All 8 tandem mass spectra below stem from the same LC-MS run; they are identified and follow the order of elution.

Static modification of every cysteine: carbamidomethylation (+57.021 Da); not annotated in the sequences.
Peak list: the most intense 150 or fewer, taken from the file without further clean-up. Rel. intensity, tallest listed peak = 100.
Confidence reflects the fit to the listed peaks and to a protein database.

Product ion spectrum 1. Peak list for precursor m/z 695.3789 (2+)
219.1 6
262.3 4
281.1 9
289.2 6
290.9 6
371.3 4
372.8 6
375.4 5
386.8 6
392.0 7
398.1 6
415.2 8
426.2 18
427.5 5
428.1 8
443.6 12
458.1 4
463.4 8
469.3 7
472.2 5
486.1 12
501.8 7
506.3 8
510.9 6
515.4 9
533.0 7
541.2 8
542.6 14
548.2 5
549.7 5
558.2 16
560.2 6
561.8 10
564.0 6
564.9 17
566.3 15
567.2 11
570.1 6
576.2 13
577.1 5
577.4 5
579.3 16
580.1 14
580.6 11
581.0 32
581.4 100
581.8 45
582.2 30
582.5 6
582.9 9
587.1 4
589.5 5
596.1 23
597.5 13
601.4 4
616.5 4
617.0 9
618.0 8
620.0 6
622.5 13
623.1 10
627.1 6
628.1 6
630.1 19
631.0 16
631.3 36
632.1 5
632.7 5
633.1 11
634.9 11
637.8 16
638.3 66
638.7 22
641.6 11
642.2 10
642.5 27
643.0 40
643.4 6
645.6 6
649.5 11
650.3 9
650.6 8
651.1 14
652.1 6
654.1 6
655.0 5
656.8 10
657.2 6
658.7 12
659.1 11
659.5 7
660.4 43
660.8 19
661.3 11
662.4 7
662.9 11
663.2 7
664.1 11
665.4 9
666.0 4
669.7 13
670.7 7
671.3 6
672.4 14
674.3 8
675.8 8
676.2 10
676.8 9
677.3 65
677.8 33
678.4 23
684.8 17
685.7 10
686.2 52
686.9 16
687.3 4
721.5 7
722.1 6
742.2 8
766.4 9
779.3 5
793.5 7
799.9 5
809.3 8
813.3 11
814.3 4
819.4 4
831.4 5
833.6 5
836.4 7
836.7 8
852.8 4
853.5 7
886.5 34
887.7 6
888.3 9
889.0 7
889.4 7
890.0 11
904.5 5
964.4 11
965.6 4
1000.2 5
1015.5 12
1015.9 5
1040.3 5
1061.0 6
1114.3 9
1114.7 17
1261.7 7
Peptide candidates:
  KFVESASSKPGPR, 90%
Matched peaks: y_4+ (426.2) | y_6+ +SK (641.6) | y_9+ +SAS (886.5) | y_10+ +E (1015.5) | y_11+ +V (1114.7) | y_12+ +F (1261.7) | y_12++ (631.3) | b_8+ (836.4) | b_9+ +K (964.4) | b_8-NH3+ (819.4) | p-H2O++ (686.2) | y_9+ isotope (887.7) | b_9+ isotope (965.6)

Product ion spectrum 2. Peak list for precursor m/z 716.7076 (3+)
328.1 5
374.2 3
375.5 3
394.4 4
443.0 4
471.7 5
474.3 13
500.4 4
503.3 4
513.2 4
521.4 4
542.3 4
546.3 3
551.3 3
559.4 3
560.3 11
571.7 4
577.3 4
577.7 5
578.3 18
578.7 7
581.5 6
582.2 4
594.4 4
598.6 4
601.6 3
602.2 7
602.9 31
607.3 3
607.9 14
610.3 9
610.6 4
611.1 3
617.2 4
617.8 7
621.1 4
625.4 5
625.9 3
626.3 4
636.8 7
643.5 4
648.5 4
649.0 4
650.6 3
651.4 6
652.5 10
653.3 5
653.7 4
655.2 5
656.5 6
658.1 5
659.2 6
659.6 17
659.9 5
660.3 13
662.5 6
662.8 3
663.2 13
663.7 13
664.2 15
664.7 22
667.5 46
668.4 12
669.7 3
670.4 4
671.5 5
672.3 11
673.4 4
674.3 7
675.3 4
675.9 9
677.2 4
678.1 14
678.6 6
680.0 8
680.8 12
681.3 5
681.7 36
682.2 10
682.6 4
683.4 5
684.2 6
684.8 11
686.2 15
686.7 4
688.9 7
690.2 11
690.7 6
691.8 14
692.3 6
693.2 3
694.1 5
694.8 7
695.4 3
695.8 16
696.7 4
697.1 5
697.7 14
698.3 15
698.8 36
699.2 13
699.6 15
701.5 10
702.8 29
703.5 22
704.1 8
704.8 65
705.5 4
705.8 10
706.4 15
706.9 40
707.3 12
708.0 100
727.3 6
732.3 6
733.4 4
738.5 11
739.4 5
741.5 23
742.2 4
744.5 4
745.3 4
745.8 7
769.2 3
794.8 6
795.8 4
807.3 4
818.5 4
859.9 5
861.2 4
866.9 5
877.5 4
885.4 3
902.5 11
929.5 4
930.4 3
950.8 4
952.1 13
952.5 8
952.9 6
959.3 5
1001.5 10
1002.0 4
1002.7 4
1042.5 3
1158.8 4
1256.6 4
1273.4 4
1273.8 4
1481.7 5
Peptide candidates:
  ATQEVERDLSSGHAPGPAVVK, 90%
Matched peaks: y_7+ (667.5) | y_8+ +A (738.5) | y_13++ (610.3) | b_8+ (929.5) | b_9+ +L (1042.5) | b_14+ (1481.7) | b_14++ (741.5) | b_18++ (902.5) | b_19++ +V (952.1) | b_20++ +V (1001.5) | y_19+++ or y_14-NH3++ (659.6) | y_7+ isotope (668.4) | y_8+ isotope (739.4)

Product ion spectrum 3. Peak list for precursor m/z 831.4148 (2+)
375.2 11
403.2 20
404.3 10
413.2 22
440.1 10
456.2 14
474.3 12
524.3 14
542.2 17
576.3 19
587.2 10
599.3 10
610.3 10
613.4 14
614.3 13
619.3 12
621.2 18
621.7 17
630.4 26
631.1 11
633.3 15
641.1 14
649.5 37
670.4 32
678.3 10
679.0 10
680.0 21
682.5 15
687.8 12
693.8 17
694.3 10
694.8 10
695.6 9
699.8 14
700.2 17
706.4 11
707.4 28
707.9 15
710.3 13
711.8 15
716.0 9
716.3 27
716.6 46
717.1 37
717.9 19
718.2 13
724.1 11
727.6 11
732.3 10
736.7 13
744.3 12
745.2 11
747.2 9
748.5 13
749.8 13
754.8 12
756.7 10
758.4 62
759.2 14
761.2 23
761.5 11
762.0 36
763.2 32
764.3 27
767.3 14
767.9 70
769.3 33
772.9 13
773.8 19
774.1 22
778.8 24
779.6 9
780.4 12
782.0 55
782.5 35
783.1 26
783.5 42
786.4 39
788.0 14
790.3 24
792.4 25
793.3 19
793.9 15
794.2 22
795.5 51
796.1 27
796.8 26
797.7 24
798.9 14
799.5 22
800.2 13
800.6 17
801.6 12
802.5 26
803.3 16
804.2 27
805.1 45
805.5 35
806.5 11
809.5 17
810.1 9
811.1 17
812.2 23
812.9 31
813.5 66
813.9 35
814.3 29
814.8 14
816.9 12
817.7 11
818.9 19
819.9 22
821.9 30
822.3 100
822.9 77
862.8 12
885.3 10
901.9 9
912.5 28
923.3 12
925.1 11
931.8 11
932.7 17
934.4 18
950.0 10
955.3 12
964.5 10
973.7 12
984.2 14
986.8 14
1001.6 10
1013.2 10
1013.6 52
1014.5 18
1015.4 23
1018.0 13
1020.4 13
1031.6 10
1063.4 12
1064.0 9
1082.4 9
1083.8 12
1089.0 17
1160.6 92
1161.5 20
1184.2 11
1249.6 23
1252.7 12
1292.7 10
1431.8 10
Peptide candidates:
  VMGDVFTELKEHEK, 99%
Matched peaks: y_3+ +HEK (413.2) | y_4+ +E (542.2) | y_5+ +K (670.4) | y_6+ +L (783.5) | y_7+ +E (912.5) | y_8+ +T (1013.6) | y_9+ +F (1160.6) | y_12+ +GDV (1431.8) | y_12++ (716.6) | y_13++ +M (782.0) | b_4+ (403.2) | b_6+ +VF (649.5) | b_11+ (1249.6) | b_13++ +HE (758.4) | y_4-H2O+ (524.3) | a_4+ (375.2) | a_5+ (474.3) | p-H2O++ (822.3) | y_8+ isotope (1014.5) | y_9+ isotope (1161.5)

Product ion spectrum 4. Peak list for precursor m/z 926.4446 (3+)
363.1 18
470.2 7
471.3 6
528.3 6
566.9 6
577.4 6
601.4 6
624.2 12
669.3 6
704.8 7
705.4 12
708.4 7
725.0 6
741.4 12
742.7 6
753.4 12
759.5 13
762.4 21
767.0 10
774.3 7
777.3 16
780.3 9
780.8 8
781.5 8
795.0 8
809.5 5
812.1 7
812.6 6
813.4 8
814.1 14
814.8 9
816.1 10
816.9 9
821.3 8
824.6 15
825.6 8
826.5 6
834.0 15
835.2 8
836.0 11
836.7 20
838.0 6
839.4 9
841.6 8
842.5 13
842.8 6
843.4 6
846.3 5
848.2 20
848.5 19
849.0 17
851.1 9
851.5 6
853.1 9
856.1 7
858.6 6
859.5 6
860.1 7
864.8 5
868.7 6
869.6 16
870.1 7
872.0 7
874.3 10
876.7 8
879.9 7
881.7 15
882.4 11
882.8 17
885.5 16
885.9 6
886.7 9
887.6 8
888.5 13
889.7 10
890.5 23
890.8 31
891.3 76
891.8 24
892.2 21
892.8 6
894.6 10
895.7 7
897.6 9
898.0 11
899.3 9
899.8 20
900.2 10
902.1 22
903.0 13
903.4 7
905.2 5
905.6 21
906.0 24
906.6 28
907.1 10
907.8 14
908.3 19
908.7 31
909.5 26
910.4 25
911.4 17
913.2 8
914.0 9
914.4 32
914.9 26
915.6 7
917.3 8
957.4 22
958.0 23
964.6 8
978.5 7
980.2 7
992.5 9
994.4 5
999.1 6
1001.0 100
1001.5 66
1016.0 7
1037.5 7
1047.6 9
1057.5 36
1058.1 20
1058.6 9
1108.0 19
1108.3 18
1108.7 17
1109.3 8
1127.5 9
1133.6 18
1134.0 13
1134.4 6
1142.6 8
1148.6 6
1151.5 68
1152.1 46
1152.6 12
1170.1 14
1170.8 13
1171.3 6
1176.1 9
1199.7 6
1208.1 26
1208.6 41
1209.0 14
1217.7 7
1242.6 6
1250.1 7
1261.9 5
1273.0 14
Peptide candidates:
  AYQISTLSDFQYIDSGGRDQGSNVR, 90%
Matched peaks: y_12++ (624.2) | y_16++ (900.2) | y_17++ +D (957.4) | y_18++ +S (1001.0) | y_19++ +L (1057.5) | y_20++ +T (1108.0) | y_21++ +S (1151.5) | y_22++ +I (1208.6) | b_3+ +AYQ (363.1) | b_7+ (777.3)

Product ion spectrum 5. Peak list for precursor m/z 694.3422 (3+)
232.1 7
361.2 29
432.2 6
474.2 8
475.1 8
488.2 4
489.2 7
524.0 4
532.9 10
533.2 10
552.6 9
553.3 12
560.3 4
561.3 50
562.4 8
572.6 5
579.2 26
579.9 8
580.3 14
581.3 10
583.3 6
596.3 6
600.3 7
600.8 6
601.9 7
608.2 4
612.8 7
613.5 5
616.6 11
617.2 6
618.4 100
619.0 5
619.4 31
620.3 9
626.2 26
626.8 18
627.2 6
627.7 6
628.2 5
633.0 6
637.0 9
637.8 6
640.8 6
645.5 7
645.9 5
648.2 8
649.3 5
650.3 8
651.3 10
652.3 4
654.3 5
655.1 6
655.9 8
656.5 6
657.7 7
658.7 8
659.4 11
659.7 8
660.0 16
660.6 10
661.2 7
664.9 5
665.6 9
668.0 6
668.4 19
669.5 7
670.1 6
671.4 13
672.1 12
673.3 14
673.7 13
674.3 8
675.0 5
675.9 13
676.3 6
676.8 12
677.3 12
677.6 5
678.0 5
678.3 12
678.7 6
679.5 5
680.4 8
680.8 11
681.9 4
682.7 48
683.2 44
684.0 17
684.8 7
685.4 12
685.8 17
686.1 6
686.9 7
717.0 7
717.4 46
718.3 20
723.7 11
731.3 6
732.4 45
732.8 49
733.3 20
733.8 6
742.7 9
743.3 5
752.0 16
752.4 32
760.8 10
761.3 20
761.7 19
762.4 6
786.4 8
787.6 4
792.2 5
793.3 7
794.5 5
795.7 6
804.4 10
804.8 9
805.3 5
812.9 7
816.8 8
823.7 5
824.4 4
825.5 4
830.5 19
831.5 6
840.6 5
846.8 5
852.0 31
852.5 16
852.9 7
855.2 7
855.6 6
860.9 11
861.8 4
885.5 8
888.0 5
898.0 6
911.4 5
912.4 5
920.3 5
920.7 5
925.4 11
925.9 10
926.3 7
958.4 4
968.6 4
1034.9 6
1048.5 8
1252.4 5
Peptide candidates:
  CVTAFPDQQGFLVGSIEGR, 99%
Matched peaks: y_4+ (474.2) | y_5+ +S (561.3) | y_6+ +G (618.4) | y_7+ +V (717.4) | y_8+ +L (830.5) | y_12++ (645.9) | b_4+ (432.2) | b_5+ +F (579.2) | b_6+ +P (676.3) | b_11++ (626.2) | b_12++ +L (682.7) | b_13++ +V (732.8) | b_14++ +G (760.8) | b_15++ +S (804.4) | b_17++ +IE (925.4) | y_6-H2O+ (600.3) | y_3+ or b_3+ (361.2) | y_14++ or b_14-H2O++ (752.0) | b_16-H2O++ or y_16-H2O++ (852.0) | b_16++ or y_16++ (860.9) | y_5+ isotope (562.4) | y_7+ isotope (718.3) | y_8+ isotope (831.5)

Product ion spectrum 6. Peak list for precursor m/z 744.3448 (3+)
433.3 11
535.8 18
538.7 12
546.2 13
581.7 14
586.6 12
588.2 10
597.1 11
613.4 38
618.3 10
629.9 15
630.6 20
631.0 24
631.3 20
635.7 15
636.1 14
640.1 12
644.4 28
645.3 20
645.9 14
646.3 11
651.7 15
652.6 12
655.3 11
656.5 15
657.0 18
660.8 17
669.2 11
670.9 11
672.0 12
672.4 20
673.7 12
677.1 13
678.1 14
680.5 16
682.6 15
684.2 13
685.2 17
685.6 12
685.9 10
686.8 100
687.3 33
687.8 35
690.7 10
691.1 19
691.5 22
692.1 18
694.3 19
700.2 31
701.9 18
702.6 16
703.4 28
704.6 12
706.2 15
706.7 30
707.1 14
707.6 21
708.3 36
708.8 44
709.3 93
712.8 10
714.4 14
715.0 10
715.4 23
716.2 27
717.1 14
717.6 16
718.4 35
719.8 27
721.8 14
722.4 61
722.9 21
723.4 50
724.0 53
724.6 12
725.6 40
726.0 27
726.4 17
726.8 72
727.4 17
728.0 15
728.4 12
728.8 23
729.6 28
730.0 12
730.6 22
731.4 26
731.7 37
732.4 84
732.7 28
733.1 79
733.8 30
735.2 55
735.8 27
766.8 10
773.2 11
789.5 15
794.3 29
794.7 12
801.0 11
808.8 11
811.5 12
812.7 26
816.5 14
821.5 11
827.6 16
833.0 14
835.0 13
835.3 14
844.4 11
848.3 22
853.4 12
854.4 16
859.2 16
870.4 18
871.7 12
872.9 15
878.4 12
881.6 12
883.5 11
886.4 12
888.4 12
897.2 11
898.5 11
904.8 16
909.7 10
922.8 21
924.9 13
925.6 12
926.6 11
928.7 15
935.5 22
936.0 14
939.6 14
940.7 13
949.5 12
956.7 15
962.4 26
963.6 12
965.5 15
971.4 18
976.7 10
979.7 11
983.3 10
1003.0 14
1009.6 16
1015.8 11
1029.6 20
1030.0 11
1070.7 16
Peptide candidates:
  SPVLDGSESVVGSFEQDYMGK, 90%
Matched peaks: y_5+ (613.4) | y_7+ +EQ (870.4) | y_13++ (724.0) | b_10+ (971.4)

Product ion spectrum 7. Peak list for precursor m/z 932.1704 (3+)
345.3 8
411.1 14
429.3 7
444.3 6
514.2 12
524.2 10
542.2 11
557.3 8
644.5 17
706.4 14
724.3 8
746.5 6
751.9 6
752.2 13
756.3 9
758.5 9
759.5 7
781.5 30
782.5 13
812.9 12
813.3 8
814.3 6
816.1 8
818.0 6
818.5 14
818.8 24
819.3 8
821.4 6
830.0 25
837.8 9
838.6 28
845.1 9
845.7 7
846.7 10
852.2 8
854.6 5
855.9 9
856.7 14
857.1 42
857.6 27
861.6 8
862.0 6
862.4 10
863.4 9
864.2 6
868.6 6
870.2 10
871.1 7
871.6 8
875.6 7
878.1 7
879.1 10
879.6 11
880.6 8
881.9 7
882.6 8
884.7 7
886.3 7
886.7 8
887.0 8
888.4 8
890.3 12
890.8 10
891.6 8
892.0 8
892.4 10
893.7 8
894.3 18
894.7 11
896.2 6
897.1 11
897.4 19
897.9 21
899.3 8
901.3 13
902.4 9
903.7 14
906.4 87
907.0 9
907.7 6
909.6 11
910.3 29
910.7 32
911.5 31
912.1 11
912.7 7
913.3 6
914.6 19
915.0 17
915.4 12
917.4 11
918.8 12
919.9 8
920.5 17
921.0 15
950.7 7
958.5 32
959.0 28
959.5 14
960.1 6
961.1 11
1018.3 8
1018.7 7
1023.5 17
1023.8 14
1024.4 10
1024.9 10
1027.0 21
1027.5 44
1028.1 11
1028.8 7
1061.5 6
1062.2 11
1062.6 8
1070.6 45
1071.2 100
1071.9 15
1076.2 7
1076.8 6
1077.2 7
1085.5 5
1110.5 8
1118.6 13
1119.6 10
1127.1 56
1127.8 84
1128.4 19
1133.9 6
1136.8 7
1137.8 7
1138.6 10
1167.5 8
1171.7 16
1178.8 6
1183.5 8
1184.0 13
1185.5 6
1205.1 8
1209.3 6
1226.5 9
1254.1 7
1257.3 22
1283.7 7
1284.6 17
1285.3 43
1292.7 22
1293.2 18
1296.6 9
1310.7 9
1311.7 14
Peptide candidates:
  LIDSIISHGSFLTNCLIEHSIVGIR, 99%
Matched peaks: y_3+ +GIR (345.3) | y_4+ +V (444.3) | y_5+ +I (557.3) | y_6+ +S (644.5) | y_7+ +H (781.5) | y_8+ +E (910.7) | y_10+ +LI (1136.8) | y_11+ +C (1296.6) | y_13++ +TN (756.3) | y_17++ (958.5) | y_18++ +H (1027.5) | y_19++ +S (1070.6) | y_20++ +I (1127.1) | y_23++ +DSI (1284.6) | y_23+++ (857.1) | b_4+ (429.3) | b_5+ +I (542.2) | b_8+ +ISH (879.6) | b_12+ (1283.7) | b_15++ +TNC (830.0) | b_19++ (1076.2) | b_23++ (1254.1) | b_24++ +I (1310.7) | y_15++ or b_16++ (886.7) | b_10+ or y_9+ (1023.5) | y_7+ isotope (782.5)

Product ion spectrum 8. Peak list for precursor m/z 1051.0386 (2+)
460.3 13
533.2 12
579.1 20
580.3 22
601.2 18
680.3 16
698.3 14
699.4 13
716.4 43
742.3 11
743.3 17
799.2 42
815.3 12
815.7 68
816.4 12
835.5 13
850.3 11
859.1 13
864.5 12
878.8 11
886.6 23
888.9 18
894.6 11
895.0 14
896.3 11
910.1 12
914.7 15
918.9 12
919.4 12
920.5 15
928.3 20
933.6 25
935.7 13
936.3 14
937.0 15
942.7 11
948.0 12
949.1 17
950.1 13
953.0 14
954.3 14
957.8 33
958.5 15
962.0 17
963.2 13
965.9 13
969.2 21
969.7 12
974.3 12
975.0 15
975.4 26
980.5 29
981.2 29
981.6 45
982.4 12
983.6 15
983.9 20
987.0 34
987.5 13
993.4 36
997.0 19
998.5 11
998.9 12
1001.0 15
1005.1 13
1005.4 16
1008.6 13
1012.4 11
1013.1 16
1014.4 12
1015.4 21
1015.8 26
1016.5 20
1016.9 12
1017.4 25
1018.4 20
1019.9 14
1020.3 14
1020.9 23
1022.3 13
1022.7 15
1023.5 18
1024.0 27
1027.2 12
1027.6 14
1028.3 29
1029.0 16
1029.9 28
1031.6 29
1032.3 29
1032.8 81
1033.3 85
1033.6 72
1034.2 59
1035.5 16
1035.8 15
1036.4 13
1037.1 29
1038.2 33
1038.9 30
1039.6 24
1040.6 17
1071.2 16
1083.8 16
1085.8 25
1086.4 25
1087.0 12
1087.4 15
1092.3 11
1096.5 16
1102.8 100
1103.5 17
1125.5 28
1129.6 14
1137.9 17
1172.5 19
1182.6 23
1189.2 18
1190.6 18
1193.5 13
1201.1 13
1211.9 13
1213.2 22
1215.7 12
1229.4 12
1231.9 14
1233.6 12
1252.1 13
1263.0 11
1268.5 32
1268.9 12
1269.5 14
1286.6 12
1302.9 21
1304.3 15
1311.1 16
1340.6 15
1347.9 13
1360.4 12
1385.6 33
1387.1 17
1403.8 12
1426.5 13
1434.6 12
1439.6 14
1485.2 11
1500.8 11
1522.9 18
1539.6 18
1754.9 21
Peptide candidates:
  [Gln->pyro-Glu]-QSDPSSLTSLSSIVQQLEAK, 90%
Matched peaks: y_4+ (460.3) | y_6+ +QQ (716.4) | y_7+ +V (815.7) | y_10+ +SSI (1102.8) | y_11+ +L (1215.7) | y_12+ +S (1302.9) | y_13+ +T (1403.8) | b_7+ (698.3) | b_8+ +T (799.2) | b_11+ +SLS (1086.4) | b_13+ +SI (1286.6) | b_14+ +V (1385.6) | b_17+ +QQL (1754.9) | b_7-H2O+ (680.3) | b_13-H2O+ (1268.5)

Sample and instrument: Sample species: Arabidopsis thaliana. The study searches for proteins interacting with ARGONAUTE 1 (AGO1) in Arabidopsis seedlings grown under copper deficiency or copper sufficiency. Twin-Strep-tagged AGO1 complexes from independent transgenic lines were affinity purified and identified by tandem MS, with a TST-GFP line as a control for nonspecific binding. Seedlings grown 12 days on Cu-sufficient or Cu-deficient plates; TST-AGO1 complexes purified on Strep-Tactin XT; short SDS-PAGE, in-gel trypsin digestion, C18 desalting; nanoLC C18 60 min gradient, Orbitrap Fusion positive DDA Top50 with CID ion-trap MS/MS. Conditions of this sample: strain: Col-0; material: seedlings; time: 12 days growth; extract: Strep-Tactin affinity purification of TST-AGO1 complexes. Cleavage enzyme: trypsin. Spectra were acquired by CID fragmentation; the instrument was Orbitrap Fusion. Fragments were measured at unit resolution, so match them within 0.5 m/z.